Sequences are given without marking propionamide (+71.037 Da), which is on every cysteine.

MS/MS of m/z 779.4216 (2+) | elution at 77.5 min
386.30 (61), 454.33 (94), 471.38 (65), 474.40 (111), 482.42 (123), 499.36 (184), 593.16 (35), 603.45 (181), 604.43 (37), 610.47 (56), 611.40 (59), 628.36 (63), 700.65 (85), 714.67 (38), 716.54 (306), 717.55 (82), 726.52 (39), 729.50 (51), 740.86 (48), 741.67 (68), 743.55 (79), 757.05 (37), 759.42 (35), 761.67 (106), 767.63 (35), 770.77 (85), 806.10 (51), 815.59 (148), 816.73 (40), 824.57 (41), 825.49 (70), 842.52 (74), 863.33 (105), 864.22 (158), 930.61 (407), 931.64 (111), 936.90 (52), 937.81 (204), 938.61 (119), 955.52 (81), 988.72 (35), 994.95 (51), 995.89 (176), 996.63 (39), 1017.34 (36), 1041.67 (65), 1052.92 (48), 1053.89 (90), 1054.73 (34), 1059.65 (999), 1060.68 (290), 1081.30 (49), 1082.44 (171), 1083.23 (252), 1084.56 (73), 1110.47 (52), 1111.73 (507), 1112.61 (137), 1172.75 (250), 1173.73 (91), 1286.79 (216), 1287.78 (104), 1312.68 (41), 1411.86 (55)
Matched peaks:
y4: 474.40
y5 +E: 603.45
y6 +L: 716.54
y7 +V: 815.59
y8 +D: 930.61
y9 +E: 1059.65
y10 +I: 1172.75
y11 +N: 1286.79
y12++ +L: 700.65
b4: 386.30
b5 +I: 499.36
b6 +E: 628.36
b7 +D: 743.55
b8 +V: 842.52
b9 +L: 955.52
b10 +E: 1084.56
b12 +DI: 1312.68
b13 +V: 1411.86
y9-H2O: 1041.67
b5-NH3: 482.42
b6-H2O: 610.47
b6-NH3: 611.40
b7-NH3: 726.52
b8-H2O: 824.57
b8-NH3: 825.49
a5: 471.38
precursor-H2O++: 770.77
y5 M+1: 604.43
y6 M+1: 717.55
y7 M+1: 816.73
y8 M+1: 931.64
y9 M+1: 1060.68
y10 M+1: 1173.73
y11 M+1: 1287.78
Candidate: TGLNIEDVLEDIVK
Match probability: 0.99
Molecular formula: C68H116N16O25
Theoretical neutral mass: 1556.8298 Da
Organism: Clostridioides difficile

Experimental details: The sample material stems from Clostridioides difficile 630. The sample: strain: 630Δerm; material: cells; extract: cytosolic protein fraction; medium: brain heart infusion (BHI) complex medium; time: late exponential phase; internal standard: 15N-labelled cells grown on 15N-CDCM. Proteolysis was carried out with trypsin. Fragmentation by CID; spectra measured on LTQ Orbitrap Velos. Low-resolution MS/MS; allow 0.5 m/z on fragment masses.